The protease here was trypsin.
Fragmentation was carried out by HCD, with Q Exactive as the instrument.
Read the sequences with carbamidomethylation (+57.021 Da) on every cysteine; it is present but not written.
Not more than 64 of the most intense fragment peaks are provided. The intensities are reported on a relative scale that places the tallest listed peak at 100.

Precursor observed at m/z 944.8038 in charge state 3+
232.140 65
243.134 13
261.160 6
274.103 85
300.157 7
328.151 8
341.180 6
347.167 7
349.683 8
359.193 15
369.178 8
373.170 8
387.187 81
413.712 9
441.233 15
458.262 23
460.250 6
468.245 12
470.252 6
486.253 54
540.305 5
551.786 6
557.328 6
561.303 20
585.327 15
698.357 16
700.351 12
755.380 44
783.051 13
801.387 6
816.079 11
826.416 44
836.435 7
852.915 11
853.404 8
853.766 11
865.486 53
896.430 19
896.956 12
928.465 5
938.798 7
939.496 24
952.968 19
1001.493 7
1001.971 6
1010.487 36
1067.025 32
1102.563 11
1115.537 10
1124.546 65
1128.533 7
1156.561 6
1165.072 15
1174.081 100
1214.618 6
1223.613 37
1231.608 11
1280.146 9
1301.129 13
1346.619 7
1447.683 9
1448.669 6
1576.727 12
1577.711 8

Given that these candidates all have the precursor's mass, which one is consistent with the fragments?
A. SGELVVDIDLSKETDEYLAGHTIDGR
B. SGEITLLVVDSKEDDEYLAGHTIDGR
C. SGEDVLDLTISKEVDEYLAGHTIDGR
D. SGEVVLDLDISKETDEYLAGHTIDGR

Chosen: A (SGELVVDIDLSKETDEYLAGHTIDGR).

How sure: 0.99
Labelled peaks: y2 (232.140) | internal EL (243.134) | b3 (274.103) | internal GEL (300.157) | y3 (347.167) | y6²⁺ (349.683) | a4 (359.193) | b4-H2O (369.178) | b4 (387.187) | y8²⁺ (413.712) | a5 (458.262) | y4 (460.250) | b5-H2O (468.245) | y9²⁺ (470.252) | b5 (486.253) | y10²⁺ (551.786) | a6 (557.328) | y5 (561.303) | b6 (585.327) | y6 (698.357) | b7 (700.351) | y7 (755.380) | b15²⁺ (801.387) | y8 (826.416) | y15²⁺ (852.915) | y23³⁺ (853.766) | y16²⁺ (896.430) | b9 (928.465) | precursor-H2O³⁺ (938.798) | y9 (939.496) | y17²⁺ (952.968) | y18-H2O²⁺ (1001.493) | y18-NH3²⁺ (1001.971) | y18²⁺ (1010.487) | y19²⁺ (1067.025) | y10 (1102.563) | y20-H2O²⁺ (1115.537) | y20²⁺ (1124.546) | y21-H2O²⁺ (1165.072) | y21²⁺ (1174.081) | y22-H2O²⁺ (1214.618) | y22²⁺ (1223.613) | y11 (1231.608) | y23²⁺ (1280.146) | b24²⁺ (1301.129) | y12 (1346.619) | y13 (1447.683) | y14 (1576.727)